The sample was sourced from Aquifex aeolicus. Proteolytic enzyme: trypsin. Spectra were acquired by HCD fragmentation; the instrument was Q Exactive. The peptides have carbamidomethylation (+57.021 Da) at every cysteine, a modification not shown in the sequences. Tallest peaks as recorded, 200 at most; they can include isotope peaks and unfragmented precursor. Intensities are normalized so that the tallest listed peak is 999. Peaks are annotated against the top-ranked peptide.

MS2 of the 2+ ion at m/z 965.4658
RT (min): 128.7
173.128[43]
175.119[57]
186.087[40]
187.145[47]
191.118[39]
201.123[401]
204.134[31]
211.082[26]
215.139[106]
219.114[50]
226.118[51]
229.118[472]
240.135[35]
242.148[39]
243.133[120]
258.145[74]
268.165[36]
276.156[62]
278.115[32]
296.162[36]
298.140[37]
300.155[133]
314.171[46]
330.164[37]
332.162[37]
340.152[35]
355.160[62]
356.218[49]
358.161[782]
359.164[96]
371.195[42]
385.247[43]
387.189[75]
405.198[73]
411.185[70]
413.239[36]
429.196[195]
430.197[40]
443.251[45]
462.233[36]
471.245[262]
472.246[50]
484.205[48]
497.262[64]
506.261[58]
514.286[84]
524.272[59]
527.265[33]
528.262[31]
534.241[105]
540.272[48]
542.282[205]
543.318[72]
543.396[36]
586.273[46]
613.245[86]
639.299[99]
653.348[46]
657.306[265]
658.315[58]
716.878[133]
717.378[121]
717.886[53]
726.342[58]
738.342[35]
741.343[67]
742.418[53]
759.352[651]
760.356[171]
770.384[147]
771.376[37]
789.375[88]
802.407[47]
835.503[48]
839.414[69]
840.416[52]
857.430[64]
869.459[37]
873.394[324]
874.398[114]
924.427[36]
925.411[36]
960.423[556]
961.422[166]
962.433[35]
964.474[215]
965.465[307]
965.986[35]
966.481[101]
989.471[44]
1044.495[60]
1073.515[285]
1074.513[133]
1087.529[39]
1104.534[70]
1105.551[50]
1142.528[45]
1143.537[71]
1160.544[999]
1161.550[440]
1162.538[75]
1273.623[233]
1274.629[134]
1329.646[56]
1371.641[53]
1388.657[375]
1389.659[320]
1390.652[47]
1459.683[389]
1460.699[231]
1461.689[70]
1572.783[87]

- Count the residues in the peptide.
  Residue count: 17.

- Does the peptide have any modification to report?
  No, nothing to report.

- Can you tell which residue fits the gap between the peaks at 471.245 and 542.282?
  The distance between the peaks is 71.037, which fits the residue mass of alanine (A), 71.037.

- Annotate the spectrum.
  201.123 a2, 215.139 internal LE-CO, 226.118 internal PQ, 229.118 b2, 243.133 internal LE, 258.145 y2-H2O, 276.156 y2, 296.162 internal ELA-H2O, 300.155 internal LAD, 314.171 internal ELA, 330.164 a3, 340.152 b3-H2O, 355.160 internal PQE, 356.218 internal LEL, 358.161 b3, 359.164 b3+i, 387.189 y3-H2O, 405.198 y3, 413.239 internal LADI, 429.196 internal ELAD, 430.197 internal ELAD+i, 443.251 a4, 471.245 b4, 472.246 b4+i, 484.205 internal PQEE, 514.286 a5, 524.272 b5-H2O, 534.241 y4, 542.282 b5, 613.245 internal PQEEE, 639.299 b6-H2O, 657.306 b6, 658.315 b6+i, 741.343 y6-H2O, 759.352 y6, 760.356 y6+i, 770.384 b7, 839.414 b8-H2O, 840.416 b8-H2O+i, 857.430 b8, 873.394 y7, 874.398 y7+i, 960.423 y8, 961.422 y8+i, 962.433 y8+2i, 965.465 precursor(2+), 1073.515 y9, 1074.513 y9+i, 1142.528 y10-H2O, 1160.544 y10, 1161.550 y10+i, 1273.623 y11, 1274.629 y11+i, 1371.641 y12-NH3, 1388.657 y12, 1389.659 y12+i, 1390.652 y12+2i, 1459.683 y13, 1460.699 y13+i, 1572.783 y14

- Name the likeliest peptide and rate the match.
  DLELADISLSNPQEEEK
P(correct): 0.99

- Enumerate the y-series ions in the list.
  y2, y3, y4, y6, y7, y8, y9, y10, y11, y12, y13 and y14.

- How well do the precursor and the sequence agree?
  Calculated m/z: 965.4680; error: -2.3 ppm.